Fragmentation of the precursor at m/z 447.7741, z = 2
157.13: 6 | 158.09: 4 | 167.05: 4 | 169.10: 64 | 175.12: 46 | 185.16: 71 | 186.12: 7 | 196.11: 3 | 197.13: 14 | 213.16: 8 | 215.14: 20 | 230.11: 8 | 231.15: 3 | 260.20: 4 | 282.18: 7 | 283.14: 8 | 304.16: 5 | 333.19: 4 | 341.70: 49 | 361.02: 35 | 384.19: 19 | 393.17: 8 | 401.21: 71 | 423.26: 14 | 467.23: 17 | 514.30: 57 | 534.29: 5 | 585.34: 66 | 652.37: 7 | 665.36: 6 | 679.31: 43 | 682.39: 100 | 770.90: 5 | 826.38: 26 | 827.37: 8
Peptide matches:
* VLPALPER | 99%
Modifications: none
Explained intensity: 70%
Backbone bonds with an ion: 6 of 7
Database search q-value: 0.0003
Protein match: NADH dehydrogenase (ndh, Q9HVN9)
Position in protein: 218-225
Taxon: Pseudomonas aeruginosa
Precursor neutral mass: 893.534 Da
Fragment ions: [(175.12, "y1"), (304.16, "y2"), (401.21, "y3"), (514.30, "y4"), (585.34, "y5"), (682.39, "y6"), (341.70, "y6++"), (213.16, "b2"), (158.09, "y1-NH3"), (384.19, "y3-NH3"), (665.36, "y6-NH3"), (185.16, "a2"), (169.10, "int. PA"), (282.18, "int. LPA")]

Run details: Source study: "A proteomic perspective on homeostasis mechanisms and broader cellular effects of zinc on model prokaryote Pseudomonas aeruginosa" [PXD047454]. Organism(s): Pseudomonas aeruginosa PAO1. Recorded for this sample: material: cells; medium: M9 minimal medium; time: 16 h (mid-log phase). The protease here was trypsin. These spectra were measured on Q Exactive.